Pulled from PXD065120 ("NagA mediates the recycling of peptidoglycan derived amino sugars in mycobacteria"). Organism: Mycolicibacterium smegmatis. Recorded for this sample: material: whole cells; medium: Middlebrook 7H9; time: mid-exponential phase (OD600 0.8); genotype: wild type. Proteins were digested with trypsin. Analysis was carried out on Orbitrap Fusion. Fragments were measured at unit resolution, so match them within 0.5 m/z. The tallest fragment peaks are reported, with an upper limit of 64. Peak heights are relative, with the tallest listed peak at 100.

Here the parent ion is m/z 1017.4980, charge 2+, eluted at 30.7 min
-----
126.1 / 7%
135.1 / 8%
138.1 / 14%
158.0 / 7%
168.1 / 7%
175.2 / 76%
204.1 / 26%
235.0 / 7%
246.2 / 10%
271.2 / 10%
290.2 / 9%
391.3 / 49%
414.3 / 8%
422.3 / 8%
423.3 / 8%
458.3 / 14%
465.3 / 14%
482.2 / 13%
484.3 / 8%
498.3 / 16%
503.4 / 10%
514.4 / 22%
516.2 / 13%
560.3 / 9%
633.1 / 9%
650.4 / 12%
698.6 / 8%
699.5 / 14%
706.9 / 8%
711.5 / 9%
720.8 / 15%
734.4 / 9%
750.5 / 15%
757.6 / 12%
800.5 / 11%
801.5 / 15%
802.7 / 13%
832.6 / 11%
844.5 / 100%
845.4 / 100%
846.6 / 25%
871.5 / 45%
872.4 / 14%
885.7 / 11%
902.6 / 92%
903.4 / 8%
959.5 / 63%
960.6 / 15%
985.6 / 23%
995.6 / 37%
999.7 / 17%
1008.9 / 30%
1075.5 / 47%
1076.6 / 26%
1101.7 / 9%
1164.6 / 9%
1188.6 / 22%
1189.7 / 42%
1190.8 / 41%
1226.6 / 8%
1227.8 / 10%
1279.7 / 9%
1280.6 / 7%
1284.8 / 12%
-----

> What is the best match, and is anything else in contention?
{"TEPHERPLDGTPVVDTDR": "99%"}

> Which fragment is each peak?
158.0 → y1-NH3
175.2 → y1
290.2 → y2
391.3 → y3
465.3 → b4
750.5 → b6
801.5 → y7
902.6 → y8
903.4 → y8 isotope
959.5 → y9
960.6 → b8
1075.5 → b9
1076.6 → b9 isotope
1284.8 → y12

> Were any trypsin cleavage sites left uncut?
No, none.

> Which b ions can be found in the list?
b4, b6, b8 and b9.

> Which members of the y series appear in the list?
y1, y2, y3, y7, y8, y9 and y12.